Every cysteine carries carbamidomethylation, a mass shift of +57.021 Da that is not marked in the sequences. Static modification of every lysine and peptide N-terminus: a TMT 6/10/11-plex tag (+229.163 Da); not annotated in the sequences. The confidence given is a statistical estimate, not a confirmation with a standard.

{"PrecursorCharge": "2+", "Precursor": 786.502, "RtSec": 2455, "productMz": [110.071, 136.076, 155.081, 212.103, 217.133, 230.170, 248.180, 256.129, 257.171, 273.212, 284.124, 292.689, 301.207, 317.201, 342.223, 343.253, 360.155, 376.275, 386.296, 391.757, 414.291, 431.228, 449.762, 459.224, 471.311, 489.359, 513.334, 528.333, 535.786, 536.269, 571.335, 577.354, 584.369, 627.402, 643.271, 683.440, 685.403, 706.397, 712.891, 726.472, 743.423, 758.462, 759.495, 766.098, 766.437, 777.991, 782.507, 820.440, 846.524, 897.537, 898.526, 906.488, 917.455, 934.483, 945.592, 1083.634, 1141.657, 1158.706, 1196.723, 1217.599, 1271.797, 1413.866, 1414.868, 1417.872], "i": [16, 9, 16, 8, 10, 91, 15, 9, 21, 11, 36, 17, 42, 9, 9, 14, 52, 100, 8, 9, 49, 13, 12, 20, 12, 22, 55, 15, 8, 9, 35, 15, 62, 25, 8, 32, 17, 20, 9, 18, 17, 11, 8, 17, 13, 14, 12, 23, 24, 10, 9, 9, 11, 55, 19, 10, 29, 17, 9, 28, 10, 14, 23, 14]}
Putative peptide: ALGGVVSGNVLK (99%)
Formula: C65[13C]8H128N16[15N]2O19
Share of listed intensity explained: 37%
Bond coverage: 9 of 11
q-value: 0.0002
Precursor neutral mass: 1570.989 Da
Order not shown by the fragments: G8-V10
Annotation:
m/z 376.275: y_1
m/z 489.359: y_2
m/z 759.495: y_5
m/z 846.524: y_6
m/z 945.592: y_7
m/z 1158.706: y_10
m/z 1271.797: y_11
m/z 301.207: b_1
m/z 414.291: b_2
m/z 471.311: b_3
m/z 528.333: b_4
m/z 627.402: b_5
m/z 726.472: b_6
m/z 1083.634: b_10
m/z 1196.723: b_11
m/z 273.212: a_1
m/z 386.296: a_2
m/z 777.991: precursor-NH3++
m/z 230.170: tag ion
Looks chimeric with: LAYENNPGEPFDVVAHK, 3+, precursor 786.76. Ions: y_2 513.334, b_3 577.354, y_3 584.369, y_4 683.440, b_4 706.397, y_5 782.507, b_5 820.440, y_6 897.537, b_6 934.483, y_8 1141.657, b_9 1217.599

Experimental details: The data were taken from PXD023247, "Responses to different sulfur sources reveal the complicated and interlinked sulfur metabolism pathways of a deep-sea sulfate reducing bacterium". The origin of the sample is Oceanidesulfovibrio marinus. Experimental condition: run type: fraction series; strain: CS1; material: cells. Enzyme: trypsin. Recorded with HCD fragmentation (instrument: Q Exactive Plus).